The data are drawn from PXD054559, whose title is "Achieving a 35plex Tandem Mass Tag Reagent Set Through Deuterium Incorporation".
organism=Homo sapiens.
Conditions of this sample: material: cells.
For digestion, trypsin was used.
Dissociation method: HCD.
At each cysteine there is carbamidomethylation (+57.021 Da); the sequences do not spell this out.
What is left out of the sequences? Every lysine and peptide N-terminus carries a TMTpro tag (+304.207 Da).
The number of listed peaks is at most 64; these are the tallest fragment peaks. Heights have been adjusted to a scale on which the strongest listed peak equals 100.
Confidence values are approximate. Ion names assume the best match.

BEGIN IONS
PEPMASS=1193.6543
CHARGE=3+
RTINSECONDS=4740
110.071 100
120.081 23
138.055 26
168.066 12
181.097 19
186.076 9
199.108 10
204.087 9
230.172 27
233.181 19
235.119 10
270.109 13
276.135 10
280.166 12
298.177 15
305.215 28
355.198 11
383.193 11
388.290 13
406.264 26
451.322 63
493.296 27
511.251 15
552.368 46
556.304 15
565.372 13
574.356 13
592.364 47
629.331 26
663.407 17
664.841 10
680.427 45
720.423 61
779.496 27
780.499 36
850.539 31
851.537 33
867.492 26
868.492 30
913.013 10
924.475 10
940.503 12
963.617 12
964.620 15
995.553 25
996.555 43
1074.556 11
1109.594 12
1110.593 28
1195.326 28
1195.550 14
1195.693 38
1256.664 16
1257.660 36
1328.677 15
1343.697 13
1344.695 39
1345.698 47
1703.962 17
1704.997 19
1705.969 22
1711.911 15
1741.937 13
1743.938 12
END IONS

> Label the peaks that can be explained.
451.322 -> y1, 552.368 -> y2, 680.427 -> y3, 779.496 -> y4, 850.539 -> y5, 963.617 -> y6, 406.264 -> b1, 493.296 -> b2, 592.364 -> b3, 720.423 -> b4, 867.492 -> b5, 995.553 -> b6, 1109.594 -> b7, 1256.664 -> b8, 1343.697 -> b9, 663.407 -> y3-NH3, 574.356 -> b3-H2O, 181.097 -> internal PT-H2O, 199.108 -> internal PT, 235.119 -> internal HP, 270.109 -> internal PGD, 276.135 -> internal QF, 280.166 -> internal PTV-H2O, 298.177 -> internal PTV, 383.193 -> internal PGDL, 511.251 -> internal PGDLQ, 110.071 -> immonium H, 120.081 -> immonium F, 305.215 -> cleaved tag, 851.537 -> y5 M+1

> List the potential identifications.
  TSVQFQNFSPTVVHPGDLQTQLAVQTK (99%)

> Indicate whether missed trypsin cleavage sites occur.
Zero missed sites.

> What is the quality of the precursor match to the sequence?
Calculation gives m/z 1193.6536, hence an error of +0.6 ppm.